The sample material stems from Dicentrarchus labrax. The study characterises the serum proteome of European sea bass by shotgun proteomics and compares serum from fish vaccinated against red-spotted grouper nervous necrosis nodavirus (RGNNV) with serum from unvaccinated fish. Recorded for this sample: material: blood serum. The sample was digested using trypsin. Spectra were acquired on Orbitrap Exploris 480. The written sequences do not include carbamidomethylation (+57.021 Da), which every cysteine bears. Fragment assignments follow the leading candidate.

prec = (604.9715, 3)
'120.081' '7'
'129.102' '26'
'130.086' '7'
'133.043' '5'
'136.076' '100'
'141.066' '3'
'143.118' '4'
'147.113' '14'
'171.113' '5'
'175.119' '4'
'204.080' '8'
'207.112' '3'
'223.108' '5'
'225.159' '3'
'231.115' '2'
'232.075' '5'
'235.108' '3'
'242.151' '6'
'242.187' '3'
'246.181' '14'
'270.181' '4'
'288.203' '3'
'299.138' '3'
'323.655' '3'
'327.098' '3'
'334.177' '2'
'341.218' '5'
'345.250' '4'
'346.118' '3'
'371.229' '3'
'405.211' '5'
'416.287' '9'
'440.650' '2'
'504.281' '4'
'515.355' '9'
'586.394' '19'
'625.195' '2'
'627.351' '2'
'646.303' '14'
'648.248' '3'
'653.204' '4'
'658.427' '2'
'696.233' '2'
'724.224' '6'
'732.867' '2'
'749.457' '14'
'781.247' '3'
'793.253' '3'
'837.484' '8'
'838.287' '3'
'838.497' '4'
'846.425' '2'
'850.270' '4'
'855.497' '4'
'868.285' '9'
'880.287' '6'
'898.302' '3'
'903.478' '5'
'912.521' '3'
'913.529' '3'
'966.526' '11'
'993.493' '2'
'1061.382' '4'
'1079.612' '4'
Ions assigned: y1 at 147.113 | y6 at 646.303 | y6^2 at 323.655 | y8 at 846.425 | y9 at 993.493 | y1-H2O at 129.102 | y1-NH3 at 130.086 | F immonium at 120.081
Possible peptides:
1. QFLSDTKFTVPGSEEK, probability 90%
Modified residues: none
Theoretical neutral mass: 1811.8941 Da
Backbone bonds with an ion: 4 of 15
Protein: Apolipoprotein Ba (apoba, A0A8C4DSJ0)
Protein positions: 4172-4187
Precursor neutral mass: 1811.893 Da